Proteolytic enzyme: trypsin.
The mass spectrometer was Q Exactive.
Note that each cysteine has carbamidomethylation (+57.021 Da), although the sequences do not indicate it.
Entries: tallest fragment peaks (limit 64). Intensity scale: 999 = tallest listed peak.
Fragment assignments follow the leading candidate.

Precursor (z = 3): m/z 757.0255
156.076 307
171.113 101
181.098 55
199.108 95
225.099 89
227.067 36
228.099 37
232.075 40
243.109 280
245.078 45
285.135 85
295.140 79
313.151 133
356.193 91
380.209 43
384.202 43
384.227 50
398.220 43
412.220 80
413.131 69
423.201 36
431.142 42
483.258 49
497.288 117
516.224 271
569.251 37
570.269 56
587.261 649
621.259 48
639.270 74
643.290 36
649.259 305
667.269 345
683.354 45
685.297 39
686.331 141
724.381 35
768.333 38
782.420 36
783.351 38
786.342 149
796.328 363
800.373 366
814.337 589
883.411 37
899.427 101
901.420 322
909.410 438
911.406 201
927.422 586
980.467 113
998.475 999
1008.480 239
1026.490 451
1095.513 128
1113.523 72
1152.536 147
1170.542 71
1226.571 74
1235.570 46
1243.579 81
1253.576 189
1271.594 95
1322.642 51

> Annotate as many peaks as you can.
y1 156.076, y2 243.109, y3 356.193, y4 516.224, y5 587.261, y6 686.331, y7 800.373, y8 901.420, y9 998.475, y12 1243.579, b2 245.078, b4 431.142, b6 667.269, b7 814.337, b8 927.422, b9 1026.490, b10 1113.523, b11 1170.542, b12 1271.594, y2-H2O 225.099, y5-H2O 569.251, y7-NH3 783.351, y8-H2O 883.411, y9-H2O 980.467, b2-H2O 227.067, b4-H2O 413.131, b6-H2O 649.259, b7-H2O 796.328, b8-H2O 909.410, b9-H2O 1008.480, b10-H2O 1095.513, b11-H2O 1152.536, b12-H2O 1253.576, a6 639.270, a7 786.342, a8 899.427, int(VA) 171.113, int(TP-H2O) 181.098, int(TP) 199.108, int(AC) 232.075, int(HF) 285.135, int(PTN-H2O) 295.140, int(PTN) 313.151, int(VHF) 384.202, int(HFL) 398.220, int(PTNV) 412.220, int(ADVH) 423.201, int(PTNVA) 483.258, int(VHFL) 497.288, int(PTNVAC) 643.290

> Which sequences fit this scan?
EDADVHFLVSGTPTNVACLSH
Est. probability: 99%

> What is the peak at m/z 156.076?
m/z 156.076 corresponds to y1, i.e. the last residue (H), charge 1+.

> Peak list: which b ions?
b2, b4, b6, b7, b8, b9, b10, b11 and b12.

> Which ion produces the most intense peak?
m/z 998.475 is assigned as y9, that is, the last 9 residues (PTNVACLSH), charge 1+.

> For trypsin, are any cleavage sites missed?
None were missed.